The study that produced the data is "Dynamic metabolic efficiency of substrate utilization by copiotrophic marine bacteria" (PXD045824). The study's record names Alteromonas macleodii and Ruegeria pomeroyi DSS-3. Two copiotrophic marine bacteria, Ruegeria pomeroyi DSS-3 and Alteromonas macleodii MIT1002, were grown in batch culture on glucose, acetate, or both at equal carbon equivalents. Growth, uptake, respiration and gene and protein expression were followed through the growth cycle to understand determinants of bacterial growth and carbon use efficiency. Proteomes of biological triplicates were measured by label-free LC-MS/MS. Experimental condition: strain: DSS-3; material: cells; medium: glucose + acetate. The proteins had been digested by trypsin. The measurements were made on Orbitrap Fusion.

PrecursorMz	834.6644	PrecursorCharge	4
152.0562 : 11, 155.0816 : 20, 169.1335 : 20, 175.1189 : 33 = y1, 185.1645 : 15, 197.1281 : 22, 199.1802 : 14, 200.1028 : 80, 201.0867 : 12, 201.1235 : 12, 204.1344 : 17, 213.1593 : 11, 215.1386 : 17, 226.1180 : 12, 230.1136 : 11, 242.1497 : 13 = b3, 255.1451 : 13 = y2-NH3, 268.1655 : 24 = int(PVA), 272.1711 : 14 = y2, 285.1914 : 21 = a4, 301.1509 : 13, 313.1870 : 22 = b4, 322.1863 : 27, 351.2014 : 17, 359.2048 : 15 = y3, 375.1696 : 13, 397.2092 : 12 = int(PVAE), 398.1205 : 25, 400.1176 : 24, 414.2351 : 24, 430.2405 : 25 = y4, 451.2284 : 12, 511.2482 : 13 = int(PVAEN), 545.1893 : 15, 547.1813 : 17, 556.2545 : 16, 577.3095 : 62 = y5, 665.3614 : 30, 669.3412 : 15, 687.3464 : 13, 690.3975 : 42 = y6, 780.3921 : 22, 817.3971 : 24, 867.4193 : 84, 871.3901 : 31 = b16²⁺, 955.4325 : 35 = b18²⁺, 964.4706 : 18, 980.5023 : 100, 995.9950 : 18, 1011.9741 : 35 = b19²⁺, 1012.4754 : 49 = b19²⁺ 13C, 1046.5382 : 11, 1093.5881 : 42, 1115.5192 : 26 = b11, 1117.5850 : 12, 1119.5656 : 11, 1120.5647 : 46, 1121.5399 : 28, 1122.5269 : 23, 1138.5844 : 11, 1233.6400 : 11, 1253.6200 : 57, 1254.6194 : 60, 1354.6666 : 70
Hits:
1. AGLAGQAHFFDPDHYNPALPVAENLLFASPR, 90%
Elemental formula: C154H223N41O43 | Precursor mass error: -7.1 ppm | Intensity explained: 29% | Backbone bonds with an ion: 12 of 30 | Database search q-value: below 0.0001 | Order not shown by the fragments: A1-L3, G5-D11, P12-N16, P17-A18, P20-L25